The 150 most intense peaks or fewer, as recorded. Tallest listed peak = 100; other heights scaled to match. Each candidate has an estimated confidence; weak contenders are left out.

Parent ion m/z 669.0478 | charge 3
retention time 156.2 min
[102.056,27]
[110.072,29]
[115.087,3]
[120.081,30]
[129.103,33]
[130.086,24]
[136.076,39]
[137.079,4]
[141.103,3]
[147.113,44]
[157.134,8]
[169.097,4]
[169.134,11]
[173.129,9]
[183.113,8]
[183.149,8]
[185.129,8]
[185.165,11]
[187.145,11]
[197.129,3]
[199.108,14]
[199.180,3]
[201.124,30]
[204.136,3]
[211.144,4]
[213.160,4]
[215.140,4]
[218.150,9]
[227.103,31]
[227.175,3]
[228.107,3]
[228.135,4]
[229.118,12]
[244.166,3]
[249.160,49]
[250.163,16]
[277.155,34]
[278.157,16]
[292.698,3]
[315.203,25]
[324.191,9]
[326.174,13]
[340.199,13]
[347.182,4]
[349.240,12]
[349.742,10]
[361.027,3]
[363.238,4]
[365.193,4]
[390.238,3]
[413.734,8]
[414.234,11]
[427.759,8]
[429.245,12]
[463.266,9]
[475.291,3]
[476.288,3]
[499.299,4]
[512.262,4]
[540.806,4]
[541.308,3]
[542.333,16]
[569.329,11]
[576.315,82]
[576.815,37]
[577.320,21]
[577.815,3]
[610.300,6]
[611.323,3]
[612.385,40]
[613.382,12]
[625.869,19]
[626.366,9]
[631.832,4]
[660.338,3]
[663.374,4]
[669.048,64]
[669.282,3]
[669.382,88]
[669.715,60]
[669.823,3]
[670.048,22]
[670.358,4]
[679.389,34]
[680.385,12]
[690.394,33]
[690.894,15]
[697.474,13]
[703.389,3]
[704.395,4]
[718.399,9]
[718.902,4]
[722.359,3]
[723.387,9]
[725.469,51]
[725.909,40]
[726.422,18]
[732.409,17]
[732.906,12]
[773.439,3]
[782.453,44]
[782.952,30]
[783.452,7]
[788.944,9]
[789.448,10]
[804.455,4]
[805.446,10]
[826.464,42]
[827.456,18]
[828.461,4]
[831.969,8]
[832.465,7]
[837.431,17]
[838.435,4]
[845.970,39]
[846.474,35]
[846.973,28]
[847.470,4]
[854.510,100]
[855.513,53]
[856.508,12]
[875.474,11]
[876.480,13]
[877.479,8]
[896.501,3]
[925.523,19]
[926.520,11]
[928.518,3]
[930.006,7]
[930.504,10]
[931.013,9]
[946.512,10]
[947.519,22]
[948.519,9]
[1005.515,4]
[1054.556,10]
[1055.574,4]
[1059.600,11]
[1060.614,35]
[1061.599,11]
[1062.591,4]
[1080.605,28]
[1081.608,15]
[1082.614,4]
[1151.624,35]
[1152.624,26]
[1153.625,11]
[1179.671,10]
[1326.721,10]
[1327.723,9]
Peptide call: TLRAGLLEPEVFHLNPAK (99%)
Modifications: none; Elemental formula: C92H149N25O25; Share of listed intensity explained: 65%; Observed mass: 2004.122 Da; Residues whose order the peaks leave open: T1-L2, R3-G5
Marked peaks: 102.056 -> immonium E, 110.072 -> immonium H, 120.081 -> immonium F, 129.103 -> y1-H2O, 130.086 -> y1-NH3, 141.103 -> internal PA-CO, 147.113 -> y1, 169.097 -> internal PA, 187.145 -> a2, 197.129 -> b2-H2O, 199.108 -> internal EP-CO, 199.180 -> internal LL-CO, 201.124 -> y2-NH3, 215.140 -> b2, 218.150 -> y2, 227.103 -> internal EP, 227.175 -> internal LL, 228.107 -> internal EP iso1, 228.135 -> internal LN, 229.118 -> internal EV, 315.203 -> y3, 326.174 -> internal PEV, 340.199 -> y6 2+, 363.238 -> b7 2+, 365.193 -> internal HLN, 413.734 -> y7 2+, 427.759 -> b8 2+, 429.245 -> y4, 463.266 -> y8 2+, 476.288 -> b9 2+, 499.299 -> b5, 512.262 -> internal FHLN, 540.806 -> b10 2+, 541.308 -> b10 2+ iso1, 542.333 -> y5, 576.315 -> y10 2+, 576.815 -> y10 2+ iso1, 577.320 -> y10 2+ iso2, 610.300 -> internal PEVFH, 612.385 -> b6, 631.832 -> y11-H2O 2+, 663.374 -> prec-NH3 3+, 669.048 -> prec 3+, 669.382 -> prec 3+ iso1, 669.715 -> prec 3+ iso2, 670.048 -> prec 3+ iso3, 679.389 -> y6, 697.474 -> a7, 723.387 -> internal PEVFHL, 725.469 -> b7, 732.409 -> b13 2+, 732.906 -> b13 2+ iso1, 788.944 -> b14 2+, 789.448 -> b14 2+ iso1, 826.464 -> y7, 845.970 -> b15 2+, 846.474 -> b15 2+ iso1, 846.973 -> b15 2+ iso2, 847.470 -> b15 2+ iso3, 854.510 -> b8, 855.513 -> b8 iso1, 856.508 -> b8 iso2, 925.523 -> y8, 926.520 -> y8 iso1, 930.006 -> b17 2+, 930.504 -> b17 2+ iso1, 931.013 -> b17 2+ iso2, 1054.556 -> y9, 1080.605 -> b10, 1081.608 -> b10 iso1, 1082.614 -> b10 iso2, 1151.624 -> y10, 1152.624 -> y10 iso1, 1153.625 -> y10 iso2, 1179.671 -> b11

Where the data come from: Source organism: Homo sapiens. Conditions of this sample: method: Q Exactive, LC-MS/MS. Cleaved with trypsin. MS/MS fragmentation: HCD.